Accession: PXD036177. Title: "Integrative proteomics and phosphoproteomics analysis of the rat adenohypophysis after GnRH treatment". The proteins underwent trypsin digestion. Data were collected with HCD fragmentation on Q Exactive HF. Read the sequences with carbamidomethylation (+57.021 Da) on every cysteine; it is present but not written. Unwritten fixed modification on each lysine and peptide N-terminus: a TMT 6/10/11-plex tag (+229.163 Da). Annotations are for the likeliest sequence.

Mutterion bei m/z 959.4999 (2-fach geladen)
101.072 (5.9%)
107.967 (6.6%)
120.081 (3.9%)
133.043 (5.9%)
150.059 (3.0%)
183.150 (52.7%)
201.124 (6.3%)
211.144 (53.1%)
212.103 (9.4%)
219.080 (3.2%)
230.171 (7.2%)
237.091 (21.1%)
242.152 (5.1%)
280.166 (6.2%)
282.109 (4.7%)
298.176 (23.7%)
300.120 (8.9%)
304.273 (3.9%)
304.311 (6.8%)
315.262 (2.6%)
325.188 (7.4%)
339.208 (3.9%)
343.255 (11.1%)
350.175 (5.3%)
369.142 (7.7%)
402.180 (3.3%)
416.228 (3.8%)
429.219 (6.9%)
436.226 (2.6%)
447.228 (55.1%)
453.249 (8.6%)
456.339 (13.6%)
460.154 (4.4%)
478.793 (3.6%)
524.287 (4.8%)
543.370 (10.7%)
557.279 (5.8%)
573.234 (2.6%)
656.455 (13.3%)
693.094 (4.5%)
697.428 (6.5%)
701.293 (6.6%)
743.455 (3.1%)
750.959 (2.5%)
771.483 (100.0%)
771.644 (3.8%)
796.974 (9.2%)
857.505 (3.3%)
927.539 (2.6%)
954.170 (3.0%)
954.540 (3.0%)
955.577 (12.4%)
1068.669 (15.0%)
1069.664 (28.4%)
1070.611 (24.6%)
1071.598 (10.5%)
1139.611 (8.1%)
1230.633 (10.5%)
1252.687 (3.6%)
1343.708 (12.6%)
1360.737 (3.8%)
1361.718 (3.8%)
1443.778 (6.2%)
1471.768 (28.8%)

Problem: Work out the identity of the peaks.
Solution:
- 101.07: imm. Q
- 133.04: imm. C(cam)
- 150.06: y1+
- 183.15: internal PL-CO
- 201.12: internal IS
- 211.14: internal PL
- 219.08: y2-H2O+
- 230.17: tag ion
- 237.09: y2+
- 242.15: internal LQ
- 280.17: internal PLS-H2O
- 282.11: internal DPS-H2O
- 298.18: internal PLS
- 300.12: internal DPS
- 315.26: a1+
- 343.26: b1+
- 350.18: y3+
- 402.18: internal CLQ
- 429.22: y4-H2O+
- 447.23: y4+
- 456.34: b2+
- 460.15: internal PSDC
- 543.37: b3+
- 557.28: y5-H2O+
- 573.23: internal PSDCL
- 656.46: b4+
- 701.29: internal PSDCLQ
- 771.48: b5+
- 955.58: b7+
- 1230.63: b9+
- 1343.71: b10+
- 1443.78: a11+
- 1471.77: b11+

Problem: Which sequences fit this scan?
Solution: IISLDPSDCLQPLSM
Confidence: 99%

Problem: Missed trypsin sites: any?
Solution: No missed sites.

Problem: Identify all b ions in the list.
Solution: b1, b2, b3, b4, b5, b7, b9, b10 and b11.